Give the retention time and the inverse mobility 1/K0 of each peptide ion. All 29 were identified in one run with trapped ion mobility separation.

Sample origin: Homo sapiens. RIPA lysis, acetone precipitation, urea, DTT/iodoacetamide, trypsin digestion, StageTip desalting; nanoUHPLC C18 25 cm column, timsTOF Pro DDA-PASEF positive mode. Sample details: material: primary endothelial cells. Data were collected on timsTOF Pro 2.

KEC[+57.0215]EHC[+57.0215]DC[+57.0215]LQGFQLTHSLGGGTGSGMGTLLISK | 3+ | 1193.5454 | 46.2 min | 1.185
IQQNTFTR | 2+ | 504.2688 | 10.4 min | 0.877
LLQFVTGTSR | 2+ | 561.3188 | 31.9 min | 0.885
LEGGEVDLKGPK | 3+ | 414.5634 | 15.2 min | 0.763
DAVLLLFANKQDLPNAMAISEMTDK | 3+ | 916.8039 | 60.2 min | 1.154
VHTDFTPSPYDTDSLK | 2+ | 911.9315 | 26.1 min | 1.114
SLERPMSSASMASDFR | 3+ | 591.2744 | 25.6 min | 0.832
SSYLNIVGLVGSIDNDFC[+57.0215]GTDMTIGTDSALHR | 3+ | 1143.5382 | 61.9 min | 1.137
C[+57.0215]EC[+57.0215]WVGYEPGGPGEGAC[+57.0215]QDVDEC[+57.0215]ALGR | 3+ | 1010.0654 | 37.2 min | 1.032
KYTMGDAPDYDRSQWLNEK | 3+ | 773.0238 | 25.8 min | 0.952
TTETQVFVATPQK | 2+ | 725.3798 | 21.8 min | 0.993
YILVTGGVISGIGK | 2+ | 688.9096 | 46.9 min | 0.978
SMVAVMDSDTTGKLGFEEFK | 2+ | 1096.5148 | 46.6 min | 1.251
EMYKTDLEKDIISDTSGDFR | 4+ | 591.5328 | 39.8 min | 0.934
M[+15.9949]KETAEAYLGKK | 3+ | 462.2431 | 9.2 min | 0.791
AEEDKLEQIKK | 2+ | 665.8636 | 9.4 min | 0.953
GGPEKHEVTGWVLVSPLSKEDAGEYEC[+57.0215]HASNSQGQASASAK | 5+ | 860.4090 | 33.6 min | 1.072
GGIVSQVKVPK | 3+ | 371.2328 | 19.3 min | 0.741
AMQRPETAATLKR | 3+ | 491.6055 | 9.5 min | 0.814
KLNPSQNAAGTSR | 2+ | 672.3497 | 6.5 min | 0.958
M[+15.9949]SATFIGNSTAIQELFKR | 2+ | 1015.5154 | 53.4 min | 1.273
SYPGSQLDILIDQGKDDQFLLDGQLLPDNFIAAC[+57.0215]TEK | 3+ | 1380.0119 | 61.6 min | 1.192
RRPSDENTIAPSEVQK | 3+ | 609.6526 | 9.9 min | 0.860
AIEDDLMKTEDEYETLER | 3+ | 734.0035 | 40.7 min | 0.906
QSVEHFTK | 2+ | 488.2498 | 7.9 min | 0.846
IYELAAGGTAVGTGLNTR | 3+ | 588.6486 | 33.9 min | 0.945
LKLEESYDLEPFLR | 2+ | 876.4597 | 49.4 min | 1.128
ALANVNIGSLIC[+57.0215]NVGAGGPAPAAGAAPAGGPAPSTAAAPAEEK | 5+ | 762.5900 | 54.3 min | 1.112
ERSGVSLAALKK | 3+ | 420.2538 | 14.5 min | 0.759